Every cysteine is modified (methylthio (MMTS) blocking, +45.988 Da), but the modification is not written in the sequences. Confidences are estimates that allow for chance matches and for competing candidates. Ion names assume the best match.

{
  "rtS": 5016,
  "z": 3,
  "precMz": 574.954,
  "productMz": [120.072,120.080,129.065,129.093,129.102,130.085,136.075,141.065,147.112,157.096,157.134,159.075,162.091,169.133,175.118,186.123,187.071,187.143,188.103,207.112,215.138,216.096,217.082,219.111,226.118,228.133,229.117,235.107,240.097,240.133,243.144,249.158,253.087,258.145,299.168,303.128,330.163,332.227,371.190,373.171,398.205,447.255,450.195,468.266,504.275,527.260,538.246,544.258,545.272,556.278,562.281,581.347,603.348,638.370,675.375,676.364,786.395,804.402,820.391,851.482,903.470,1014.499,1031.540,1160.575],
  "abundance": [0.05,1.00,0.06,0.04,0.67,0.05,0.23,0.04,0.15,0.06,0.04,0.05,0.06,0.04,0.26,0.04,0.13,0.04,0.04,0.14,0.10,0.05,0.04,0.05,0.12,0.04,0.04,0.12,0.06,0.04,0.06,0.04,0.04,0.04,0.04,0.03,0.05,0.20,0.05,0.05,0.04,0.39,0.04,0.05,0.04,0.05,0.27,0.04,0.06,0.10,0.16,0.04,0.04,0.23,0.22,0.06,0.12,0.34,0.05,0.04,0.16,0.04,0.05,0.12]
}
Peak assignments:
147.11	y1
332.23	y3
447.26	y4
562.28	y5
675.38	y6
804.40	y7
903.47	y8
1031.54	y9
1160.58	y10
235.11	b2
450.20	b4
820.39	b7
129.10	y1-H2O
130.09	y1-NH3
786.40	y7-H2O
1014.50	y9-NH3
545.27	b5-H2O
207.11	a2
186.12	internal-GK
187.14	internal-TL-CO
188.10	internal-NT-CO
215.14	internal-TL
216.10	internal-NT
228.13	internal-QV
229.12	internal-VE
303.13	internal-SNT
371.19	internal-LEQ
120.08	immonium F
Peptide: FSNTLEQVELDN(+0.98)GKK (0.99)
Modifications: deamidation on N12
Chemical formula: C74H119N19O28
Matched intensity: 63%
Bond coverage: 11 of 14
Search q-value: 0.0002
Protein: ATP-dependent clpX-like chaperone, mitochondrial (MCX1, P38323)
Protein's organism: Saccharomyces cerevisiae
Order taken from the database: F1-S2, N3-T4, G13-K14

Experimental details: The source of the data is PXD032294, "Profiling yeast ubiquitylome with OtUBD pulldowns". In terms of species, the sample is from Saccharomyces cerevisiae. Sample conditions: material: whole cell lysate, affinity pulldown eluate; medium: YPD; time: mid-exponential phase. The proteins were cleaved with trypsin. Note that the instrument was Q Exactive.